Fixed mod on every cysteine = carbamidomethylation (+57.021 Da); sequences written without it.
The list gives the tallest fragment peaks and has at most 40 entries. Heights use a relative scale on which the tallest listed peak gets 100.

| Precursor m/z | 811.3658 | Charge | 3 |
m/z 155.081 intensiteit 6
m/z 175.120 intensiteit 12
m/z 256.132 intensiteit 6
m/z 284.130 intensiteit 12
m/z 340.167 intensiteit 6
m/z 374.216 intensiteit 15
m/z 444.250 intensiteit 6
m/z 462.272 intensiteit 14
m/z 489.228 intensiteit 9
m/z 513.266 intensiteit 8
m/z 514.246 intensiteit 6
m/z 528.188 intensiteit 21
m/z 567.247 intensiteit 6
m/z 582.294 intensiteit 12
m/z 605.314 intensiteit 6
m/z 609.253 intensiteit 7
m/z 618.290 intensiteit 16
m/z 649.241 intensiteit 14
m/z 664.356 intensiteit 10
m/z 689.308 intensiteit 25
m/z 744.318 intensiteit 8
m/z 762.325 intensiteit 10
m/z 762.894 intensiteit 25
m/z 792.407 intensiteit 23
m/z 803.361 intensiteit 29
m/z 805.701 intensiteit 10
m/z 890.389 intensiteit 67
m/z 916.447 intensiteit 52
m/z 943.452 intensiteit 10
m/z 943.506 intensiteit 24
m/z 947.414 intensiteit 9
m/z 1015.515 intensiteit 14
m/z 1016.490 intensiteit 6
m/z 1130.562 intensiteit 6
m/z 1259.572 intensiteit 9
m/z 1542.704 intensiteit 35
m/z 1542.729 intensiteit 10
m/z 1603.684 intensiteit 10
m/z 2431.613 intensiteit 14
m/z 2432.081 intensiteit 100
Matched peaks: y1 = 175.120; y3 = 374.216; y5 = 618.290; y6 = 689.308; y7 = 803.361; y8 = 916.447; y9 = 1015.515; y10 = 1130.562; y11 = 1259.572; y14 = 1542.704; b6 = 649.241; b7 = 762.325; b8 = 890.389; b4-H3PO4 = 340.167; b7-H3PO4 = 664.356; b7-H2O = 744.318; b8-H3PO4 = 792.407; b20-H3PO4++ = 1016.490; parent-NH3+++ = 805.701; parent = 2432.081; int. PG = 155.081
Peptide call: GGRS(ph)PNLQPGEEDVLNAEDAQR, 99%
Molecular formula: C95H155N32O41P | Precursor mass error: -0.4 ppm | Explained intensity: 69% | Cleavages seen: 12 of 21 | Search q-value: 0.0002 | Observed mass: 2431.076 Da

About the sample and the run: Phosphopeptide analysis by LC-MS/MS on a TripleTOF 5600; identification with Mascot and label-free quantification with Skyline. Sample conditions: organism: Physcomitrella patens. The proteins underwent trypsin digestion. MS instrument: TripleTOF 5600.